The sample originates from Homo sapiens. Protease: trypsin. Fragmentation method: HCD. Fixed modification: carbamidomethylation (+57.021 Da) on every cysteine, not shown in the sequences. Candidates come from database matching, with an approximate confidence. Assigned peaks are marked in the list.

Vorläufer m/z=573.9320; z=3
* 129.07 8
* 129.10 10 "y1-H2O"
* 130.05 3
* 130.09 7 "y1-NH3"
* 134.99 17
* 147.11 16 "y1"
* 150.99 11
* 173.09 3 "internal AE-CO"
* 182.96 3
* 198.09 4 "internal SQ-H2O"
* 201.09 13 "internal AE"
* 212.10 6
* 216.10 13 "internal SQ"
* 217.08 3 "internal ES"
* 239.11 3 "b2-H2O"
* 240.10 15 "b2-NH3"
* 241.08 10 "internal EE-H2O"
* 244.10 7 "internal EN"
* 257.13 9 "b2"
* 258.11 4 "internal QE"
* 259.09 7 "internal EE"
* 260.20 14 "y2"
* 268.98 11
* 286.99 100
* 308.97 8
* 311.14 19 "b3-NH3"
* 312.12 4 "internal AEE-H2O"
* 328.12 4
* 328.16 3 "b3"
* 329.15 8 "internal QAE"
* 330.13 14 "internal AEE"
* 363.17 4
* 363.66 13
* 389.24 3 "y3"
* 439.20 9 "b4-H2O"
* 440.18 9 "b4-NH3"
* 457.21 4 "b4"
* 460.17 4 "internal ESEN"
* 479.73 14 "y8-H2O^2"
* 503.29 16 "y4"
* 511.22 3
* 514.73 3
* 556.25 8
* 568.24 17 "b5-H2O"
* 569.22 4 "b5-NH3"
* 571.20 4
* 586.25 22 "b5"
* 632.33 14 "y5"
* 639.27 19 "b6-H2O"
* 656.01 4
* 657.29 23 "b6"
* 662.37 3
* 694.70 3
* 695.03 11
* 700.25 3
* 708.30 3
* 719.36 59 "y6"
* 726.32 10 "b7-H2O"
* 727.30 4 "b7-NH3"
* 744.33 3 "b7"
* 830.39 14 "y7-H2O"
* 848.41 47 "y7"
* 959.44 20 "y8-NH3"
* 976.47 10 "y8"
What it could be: {"QQAEEASQESENELK": "99%"}
Mods: none
Share of listed intensity explained: 69%
Bond coverage: 13 of 14
From protein: Oxidized low-density lipoprotein receptor 1 (OLR1, P78380)
Location: 89-103
Organism: Homo sapiens
Measured neutral mass: 1718.774 Da
Residues whose order the peaks leave open: none